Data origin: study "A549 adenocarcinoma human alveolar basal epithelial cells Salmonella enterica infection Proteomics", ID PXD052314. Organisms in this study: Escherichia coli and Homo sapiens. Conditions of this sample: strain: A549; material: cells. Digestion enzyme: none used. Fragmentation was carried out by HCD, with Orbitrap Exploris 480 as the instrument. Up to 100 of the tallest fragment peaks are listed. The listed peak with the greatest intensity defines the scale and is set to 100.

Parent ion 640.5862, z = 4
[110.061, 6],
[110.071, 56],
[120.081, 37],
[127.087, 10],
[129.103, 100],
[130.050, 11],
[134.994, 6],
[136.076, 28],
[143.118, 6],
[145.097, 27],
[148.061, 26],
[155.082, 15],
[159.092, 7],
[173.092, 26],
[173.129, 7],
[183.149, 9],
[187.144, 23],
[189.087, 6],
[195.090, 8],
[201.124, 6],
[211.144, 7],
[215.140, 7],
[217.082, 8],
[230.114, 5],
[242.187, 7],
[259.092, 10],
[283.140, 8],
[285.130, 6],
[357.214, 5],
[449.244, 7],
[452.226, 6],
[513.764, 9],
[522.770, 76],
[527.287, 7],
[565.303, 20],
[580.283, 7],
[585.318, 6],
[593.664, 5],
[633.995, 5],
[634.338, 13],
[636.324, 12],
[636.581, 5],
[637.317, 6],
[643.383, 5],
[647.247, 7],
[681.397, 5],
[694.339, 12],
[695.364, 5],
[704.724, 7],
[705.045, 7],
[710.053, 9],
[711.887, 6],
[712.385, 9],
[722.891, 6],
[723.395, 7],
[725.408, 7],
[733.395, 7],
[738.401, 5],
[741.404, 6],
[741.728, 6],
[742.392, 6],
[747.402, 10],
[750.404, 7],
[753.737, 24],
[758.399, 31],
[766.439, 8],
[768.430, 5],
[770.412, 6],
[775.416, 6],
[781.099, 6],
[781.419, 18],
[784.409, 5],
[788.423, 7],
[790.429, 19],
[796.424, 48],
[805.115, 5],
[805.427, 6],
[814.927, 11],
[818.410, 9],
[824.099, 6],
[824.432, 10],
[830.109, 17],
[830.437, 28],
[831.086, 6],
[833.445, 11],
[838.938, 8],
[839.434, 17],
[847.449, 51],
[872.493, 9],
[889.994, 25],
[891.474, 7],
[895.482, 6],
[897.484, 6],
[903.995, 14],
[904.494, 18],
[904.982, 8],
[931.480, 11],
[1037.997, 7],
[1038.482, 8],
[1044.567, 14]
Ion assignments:
y1 148.061
y6 647.247
y9++ 522.770
y10++ 580.283
y12++ 694.339
y14++ 814.927
y18+++ 710.053
y19+++ 753.737
y20+++ 796.424
y21+++ 830.109
b2 173.092
b7 818.410
b8 931.480
b9 1044.567
b11++ 643.383
b13++ 758.399
y1-H2O 130.050
y2-H2O 259.092
y9-H2O++ 513.764
b2-H2O 155.082
b3-H2O 283.140
a2 145.097
precursor-NH3++++ 636.324
internal-KID 357.214
precursor-NH3++++ isotope 636.581
y21+++ isotope 830.437
Peptide call: ATQMVRMILKIDDIRKPGESEE 0.99
PTMs: none | Mass error: -1.5 ppm | Share of listed intensity explained: 35% | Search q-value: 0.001 | Source protein: T-complex protein 1 subunit epsilon (CCT5, P48643) | Order taken from the database: V5-M7, I14-K16, P17-E21